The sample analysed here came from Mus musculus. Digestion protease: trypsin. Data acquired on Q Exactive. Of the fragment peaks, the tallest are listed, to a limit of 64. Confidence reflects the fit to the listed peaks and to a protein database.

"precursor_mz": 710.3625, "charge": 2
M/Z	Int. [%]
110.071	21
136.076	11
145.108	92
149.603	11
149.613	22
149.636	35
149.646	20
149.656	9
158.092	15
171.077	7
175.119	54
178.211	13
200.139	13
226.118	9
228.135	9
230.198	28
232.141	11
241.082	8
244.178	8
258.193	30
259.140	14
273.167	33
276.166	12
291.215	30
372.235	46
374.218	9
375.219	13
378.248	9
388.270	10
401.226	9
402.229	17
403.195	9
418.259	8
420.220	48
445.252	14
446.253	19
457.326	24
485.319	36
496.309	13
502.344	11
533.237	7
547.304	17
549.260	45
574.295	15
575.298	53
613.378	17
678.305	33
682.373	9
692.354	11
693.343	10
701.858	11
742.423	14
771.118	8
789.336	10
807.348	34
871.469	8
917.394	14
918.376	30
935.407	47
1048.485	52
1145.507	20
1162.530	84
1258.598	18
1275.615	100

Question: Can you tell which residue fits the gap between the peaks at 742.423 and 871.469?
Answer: The gap amounts to 129.046; the matching residue is glutamate (E) at residue mass 129.043.

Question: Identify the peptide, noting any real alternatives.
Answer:
- (itraq4)-LNLQEEEGSTR (confidence 0.99)

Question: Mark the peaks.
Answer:
- 145.11: intact tag
- 1162.53: y(10)+
- 175.12: y(1)+
- 1048.49: y(9)+
- 420.22: y(4)+
- 935.41: y(8)+
- 372.24: b(2)+
- 549.26: y(5)+
- 485.32: b(3)+
- 807.35: y(7)+
- 678.31: y(6)+
- 258.19: b(1)+
- 918.38: y(8)-NH3+
- 230.20: a(1)+
- 457.33: a(3)+
- 1145.51: y(10)-NH3+
- 613.38: b(4)+
- 158.09: y(1)-NH3+
- 742.42: b(5)+
- 917.39: y(8)-H2O+
- 259.14: y(2)-NH3+
- 200.14: internal-NL-CO
- 276.17: y(2)+
- 789.34: y(7)-H2O+
- 403.20: y(4)-NH3+
- 228.14: internal-NL
- 871.47: b(6)+

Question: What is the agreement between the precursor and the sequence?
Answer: Calculation gives m/z 710.3634, hence an error of -1.3 ppm.

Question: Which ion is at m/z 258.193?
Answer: m/z 258.193 is assigned as b(1)+, that is, the first residue (L), charge 1+.

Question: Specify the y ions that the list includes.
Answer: y1, y2, y4, y5, y6, y7, y8, y9 and y10.

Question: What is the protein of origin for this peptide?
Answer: Ankyrin-3 (Ank3, G5E8K5), residues 1926 to 1936.